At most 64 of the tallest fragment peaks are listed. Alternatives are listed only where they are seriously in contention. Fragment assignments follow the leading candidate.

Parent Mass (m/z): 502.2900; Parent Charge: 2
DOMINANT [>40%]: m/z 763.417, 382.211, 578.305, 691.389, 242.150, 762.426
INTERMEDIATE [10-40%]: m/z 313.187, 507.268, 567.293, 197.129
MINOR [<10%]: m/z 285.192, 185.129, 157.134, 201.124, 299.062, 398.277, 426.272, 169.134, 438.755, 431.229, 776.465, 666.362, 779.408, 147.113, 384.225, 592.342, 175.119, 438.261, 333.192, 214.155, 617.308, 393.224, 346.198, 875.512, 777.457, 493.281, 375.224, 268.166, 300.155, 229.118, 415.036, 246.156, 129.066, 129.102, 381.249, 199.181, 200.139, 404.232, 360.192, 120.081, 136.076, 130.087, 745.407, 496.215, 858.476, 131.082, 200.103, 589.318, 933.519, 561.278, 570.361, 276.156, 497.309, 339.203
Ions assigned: {"y1 +R": 175.119, "y2 +A": 246.156, "y3 +F": 393.224, "y4 +N": 507.268, "y5 +A": 578.305, "y6 +I": 691.389, "y6^2+": 346.198, "y7 +A": 762.426, "y8 +L": 875.512, "y8^2+": 438.261, "b2 +GA": 129.066, "b3 +L": 242.150, "b4 +A": 313.187, "b5 +I": 426.272, "b6 +A": 497.309, "y5-17": 561.278, "y7-17": 745.407, "a3": 214.155, "a4": 285.192, "a5": 398.277, "parent-18^2+": 493.281, "int(AL-28)": 157.134, "int(AL)": 185.129, "immonium F": 120.081}
Plausible peptides:
* GALAIANFAR, almost certain
Modifications: none
Explained intensity: 53%
Backbone bonds with an ion: 8 of 9
Source protein: Rap1 GTPase-GDP dissociation stimulator 1 (RAP1GDS1, P52306)
Position in protein: 336-345
Species: Homo sapiens
Neutral mass: 1002.565 Da
Residues whose order the peaks leave open: G1-A2

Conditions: The biological source of the sample is Homo sapiens. For these spectra the fragmentation method was HCD.